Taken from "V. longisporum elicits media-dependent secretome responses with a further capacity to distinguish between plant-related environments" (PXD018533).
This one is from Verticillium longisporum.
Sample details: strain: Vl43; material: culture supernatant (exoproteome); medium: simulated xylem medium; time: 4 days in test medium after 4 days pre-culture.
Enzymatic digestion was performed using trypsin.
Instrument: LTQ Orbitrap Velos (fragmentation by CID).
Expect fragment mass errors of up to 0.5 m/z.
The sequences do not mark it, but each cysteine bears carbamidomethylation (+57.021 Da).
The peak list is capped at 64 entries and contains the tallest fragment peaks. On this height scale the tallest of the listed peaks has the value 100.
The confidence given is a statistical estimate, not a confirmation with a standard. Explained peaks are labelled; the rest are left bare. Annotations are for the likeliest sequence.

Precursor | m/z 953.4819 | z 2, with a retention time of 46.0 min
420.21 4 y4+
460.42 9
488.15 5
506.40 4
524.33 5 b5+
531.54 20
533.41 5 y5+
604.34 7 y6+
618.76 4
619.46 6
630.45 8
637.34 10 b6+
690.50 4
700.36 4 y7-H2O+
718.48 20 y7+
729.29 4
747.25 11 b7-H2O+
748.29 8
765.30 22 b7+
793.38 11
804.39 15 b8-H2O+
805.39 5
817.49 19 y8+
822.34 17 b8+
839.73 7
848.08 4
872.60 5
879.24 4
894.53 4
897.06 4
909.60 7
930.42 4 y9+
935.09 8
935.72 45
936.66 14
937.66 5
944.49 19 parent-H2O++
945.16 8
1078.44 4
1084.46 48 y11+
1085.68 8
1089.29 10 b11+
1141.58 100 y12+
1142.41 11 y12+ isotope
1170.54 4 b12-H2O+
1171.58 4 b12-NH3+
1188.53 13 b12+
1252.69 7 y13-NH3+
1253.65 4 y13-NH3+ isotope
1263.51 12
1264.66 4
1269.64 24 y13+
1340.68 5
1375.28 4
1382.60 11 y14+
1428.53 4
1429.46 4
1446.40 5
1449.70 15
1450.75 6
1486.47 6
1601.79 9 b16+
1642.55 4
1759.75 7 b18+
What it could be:
1) GSSYELQGPGLVNALDGTK (99%)
PTMs: none
Chemical formula: C82H132N22O30
Monoisotopic mass: 1904.9480 Da
Explained intensity: 59%
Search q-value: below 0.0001
Measured neutral mass: 1904.949 Da